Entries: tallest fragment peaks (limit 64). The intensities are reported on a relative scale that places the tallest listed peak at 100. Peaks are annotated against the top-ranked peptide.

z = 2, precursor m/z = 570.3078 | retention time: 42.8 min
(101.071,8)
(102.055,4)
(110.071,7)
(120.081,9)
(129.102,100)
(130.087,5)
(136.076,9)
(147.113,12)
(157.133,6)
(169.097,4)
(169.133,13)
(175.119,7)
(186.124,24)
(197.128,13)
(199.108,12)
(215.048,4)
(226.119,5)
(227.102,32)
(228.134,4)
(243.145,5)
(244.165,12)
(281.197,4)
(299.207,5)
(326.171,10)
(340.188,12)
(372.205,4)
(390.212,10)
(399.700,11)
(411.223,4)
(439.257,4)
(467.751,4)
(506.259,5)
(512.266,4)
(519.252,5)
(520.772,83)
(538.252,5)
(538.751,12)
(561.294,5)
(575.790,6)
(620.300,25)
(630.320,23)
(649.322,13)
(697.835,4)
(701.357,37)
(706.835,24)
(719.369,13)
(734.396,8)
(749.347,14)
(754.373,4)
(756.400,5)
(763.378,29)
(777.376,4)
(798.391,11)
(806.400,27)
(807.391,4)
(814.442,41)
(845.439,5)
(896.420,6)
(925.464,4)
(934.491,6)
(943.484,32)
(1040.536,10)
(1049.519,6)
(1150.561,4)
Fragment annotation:
y1 147.113
y2 244.165
y6 630.320
y7 701.357
y8 814.442
y9 943.484
y10 1040.536
y10^2 520.772
b2 197.128
b3 326.171
b4 439.257
y1-H2O 129.102
y1-NH3 130.087
a2 169.133
internal PEL 340.188
internal PELA 411.223
immonium E 102.055
Peptide: VPELAGNTNPK
Probability correct: 0.99
PTMs: none
Chemical formula: C49H82N14O17
Calculated monoisotopic mass: 1138.5982 Da
Share of listed intensity explained: 49%
Observed mass: 1138.601 Da

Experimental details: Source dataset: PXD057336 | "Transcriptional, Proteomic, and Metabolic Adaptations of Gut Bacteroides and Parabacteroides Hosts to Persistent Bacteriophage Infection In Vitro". Digestion of the proteins employed trypsin. Acquired on Orbitrap Exploris 480 with HCD.